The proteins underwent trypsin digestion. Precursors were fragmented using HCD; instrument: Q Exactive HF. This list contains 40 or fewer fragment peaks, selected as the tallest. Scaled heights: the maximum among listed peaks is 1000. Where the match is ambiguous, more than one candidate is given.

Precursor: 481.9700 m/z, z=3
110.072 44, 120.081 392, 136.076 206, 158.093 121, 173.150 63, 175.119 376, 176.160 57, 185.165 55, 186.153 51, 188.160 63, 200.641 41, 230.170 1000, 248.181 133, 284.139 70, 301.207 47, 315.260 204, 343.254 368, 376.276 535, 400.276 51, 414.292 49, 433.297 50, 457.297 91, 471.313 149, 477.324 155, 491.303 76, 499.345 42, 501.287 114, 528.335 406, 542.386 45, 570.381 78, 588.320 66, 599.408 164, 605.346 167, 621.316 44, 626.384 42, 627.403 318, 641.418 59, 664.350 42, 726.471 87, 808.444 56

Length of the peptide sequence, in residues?
A total of 9 residues.

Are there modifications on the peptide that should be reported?
Yes, it carries a TMT 6/10/11-plex tag on the N-terminus and a TMT 6/10/11-plex tag on K9.

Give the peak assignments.
230.170 intact tag
315.260 a1
343.254 b1
376.276 y1
471.313 b2
491.303 y2
528.335 b3
588.320 y3-NH3
599.408 a4
605.346 y3
627.403 b4
726.471 b5

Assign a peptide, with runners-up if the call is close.
(tmt)-LQGVVINDK(tmt) [secure, 99%]

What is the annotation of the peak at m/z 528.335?
m/z 528.335 represents b3, namely the first 3 residues (LQG), charge 1+.

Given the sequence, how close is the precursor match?
The m/z calculates to 481.9694, so the error is +1.3 ppm.

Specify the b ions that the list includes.
b1, b2, b3, b4 and b5.